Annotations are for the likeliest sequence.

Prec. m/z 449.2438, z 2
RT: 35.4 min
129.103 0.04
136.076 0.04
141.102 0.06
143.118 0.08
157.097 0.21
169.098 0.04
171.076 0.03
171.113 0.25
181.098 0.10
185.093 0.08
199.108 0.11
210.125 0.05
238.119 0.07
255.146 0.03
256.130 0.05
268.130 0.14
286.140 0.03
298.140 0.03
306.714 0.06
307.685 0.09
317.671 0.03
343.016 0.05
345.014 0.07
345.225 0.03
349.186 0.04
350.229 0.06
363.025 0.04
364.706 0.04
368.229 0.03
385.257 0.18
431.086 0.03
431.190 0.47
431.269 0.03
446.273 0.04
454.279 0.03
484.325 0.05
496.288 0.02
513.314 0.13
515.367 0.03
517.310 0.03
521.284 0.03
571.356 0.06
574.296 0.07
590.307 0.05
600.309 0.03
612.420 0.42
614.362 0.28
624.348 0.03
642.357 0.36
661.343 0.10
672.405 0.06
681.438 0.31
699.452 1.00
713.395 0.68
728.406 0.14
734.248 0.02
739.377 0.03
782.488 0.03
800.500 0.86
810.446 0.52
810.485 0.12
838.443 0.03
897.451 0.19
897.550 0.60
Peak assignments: 157.10 (a2), 185.09 (b2), 238.12 (b3-H2O), 256.13 (b3), 298.14 (PAE internal), 368.23 (y3-NH3), 385.26 (y3), 496.29 (y4-NH3), 513.31 (y4), 624.35 (y5-H2O), 642.36 (y5), 713.40 (y6), 810.45 (y7)
First choice: SPAEQPRL (confidence 0.99)
PTMs: none
Elemental formula: C38H64N12O13
Calculated monoisotopic mass: 896.4716 Da
Share of listed intensity explained: 26%
Bonds covered: 5 of 7
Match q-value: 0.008
Protein: F-box only protein 33 (FBXO33, Q7Z6M2)
Residues: 118-125
Precursor neutral mass: 896.473 Da
Order not shown by the fragments: P6-L8

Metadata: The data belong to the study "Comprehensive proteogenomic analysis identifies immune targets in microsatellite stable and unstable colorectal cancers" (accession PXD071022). The sample was taken from Homo sapiens. Experimental condition: material: primary tumor tissue (colon); clinical group: gastrointestinal stromal tumor; extract: HLA class I peptides (W6/32 immunoprecipitation). No protease digestion was performed before the peptides were measured. Mass spectrometer used: Orbitrap Ascend.